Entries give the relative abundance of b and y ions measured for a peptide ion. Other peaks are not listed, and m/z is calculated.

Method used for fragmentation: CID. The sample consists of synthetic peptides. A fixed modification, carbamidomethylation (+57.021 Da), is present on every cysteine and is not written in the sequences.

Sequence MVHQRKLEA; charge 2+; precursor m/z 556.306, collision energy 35
[
peak 511.782 100 = b8++
peak 441.251 79 = y7++
peak 447.261 66 = b7++
peak 368.175 21 = b3
peak 390.719 20 = b6++
peak 744.436 20 = y6
peak 616.378 15 = y5
peak 496.234 14 = b4
peak 460.277 10 = y4
peak 332.182 8 = y3
peak 881.495 8 = y7
peak 893.514 8 = b7
peak 780.430 7 = b6
peak 372.722 6 = y6++
peak 490.785 6 = y8++
peak 231.116 4 = b2
peak 652.335 1 = b5
]

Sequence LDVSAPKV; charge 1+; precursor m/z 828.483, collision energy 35
[
peak 600.372 100 = y6
peak 343.234 97 = y3
peak 501.303 16 = y5
peak 414.271 9 = y4
peak 711.404 8 = b7
peak 486.256 5 = b5
peak 246.181 3 = y2
peak 715.398 2 = y7
peak 583.309 1 = b6
]

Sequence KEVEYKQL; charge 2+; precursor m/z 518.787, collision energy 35
[
peak 777.414 100 = b6
peak 908.472 32 = y7
peak 779.430 31 = y6
peak 649.319 28 = b5
peak 453.240 25 = b7++
peak 551.319 24 = y4
peak 243.632 23 = b4++
peak 486.256 23 = b4
peak 260.160 14 = y2
peak 680.361 12 = y5
peak 357.213 10 = b3
peak 388.255 9 = y3
peak 258.145 8 = b2
peak 389.211 6 = b6++
peak 340.684 5 = y5++
peak 905.473 1 = b7
]

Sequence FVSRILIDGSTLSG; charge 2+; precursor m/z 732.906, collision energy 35
[
peak 829.529 100 = b7
peak 695.390 99 = b13++
peak 651.874 59 = b12++
peak 636.284 54 = y7
peak 716.445 46 = b6
peak 595.332 44 = b11++
peak 944.556 31 = b8
peak 1189.658 31 = b11
peak 749.368 29 = y8
peak 1088.610 22 = b10
peak 603.361 14 = b5
peak 521.257 13 = y6
peak 1302.742 12 = b12
peak 862.452 9 = y9
peak 1001.578 9 = b9
peak 1218.669 8 = y12
peak 609.838 6 = y12++
peak 377.203 5 = y4
peak 490.277 4 = b4
peak 276.155 3 = y3
peak 464.235 3 = y5
peak 472.782 3 = b8++
peak 501.293 3 = b9++
peak 544.809 3 = b10++
peak 659.372 2 = y13++
peak 975.536 2 = y10
peak 1131.637 2 = y11
]

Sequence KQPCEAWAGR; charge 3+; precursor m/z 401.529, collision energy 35
[
peak 357.666 100 = b6++
peak 489.257 49 = y4
peak 303.178 38 = y3
peak 450.705 33 = b7++
peak 486.224 22 = b8++
peak 232.140 17 = y2
peak 245.132 17 = y4++
peak 473.714 17 = y8++
peak 322.147 13 = b5++
peak 560.294 13 = y5
peak 714.324 13 = b6
peak 280.651 8 = y5++
peak 175.119 7 = y1
peak 643.287 6 = b5
peak 345.172 5 = y6++
peak 537.743 5 = y9++
peak 257.161 3 = b2
peak 514.244 3 = b4
peak 689.337 3 = y6
peak 354.214 2 = b3
peak 425.187 2 = y7++
]

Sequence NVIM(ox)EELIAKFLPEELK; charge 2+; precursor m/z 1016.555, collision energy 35
[
peak 615.335 100 = y5
peak 1074.619 69 = y9
peak 1417.776 69 = b12
peak 875.487 62 = y7
peak 1003.582 44 = y8
peak 958.491 38 = b8
peak 910.000 31 = y15++
peak 1187.703 31 = y10
peak 728.419 25 = y6
peak 845.407 25 = b7
peak 853.458 19 = y14++
peak 959.534 19 = y16++
peak 1029.529 19 = b9
peak 1300.787 19 = y11
peak 1304.692 19 = b11
peak 1429.830 19 = y12
peak 732.323 12 = b6
peak 1558.873 12 = y13
peak 1705.908 12 = y14
peak 715.419 6 = y12++
peak 757.918 6 = b13++
peak 822.439 6 = b14++
peak 943.503 6 = b16++
peak 1772.914 6 = b15
]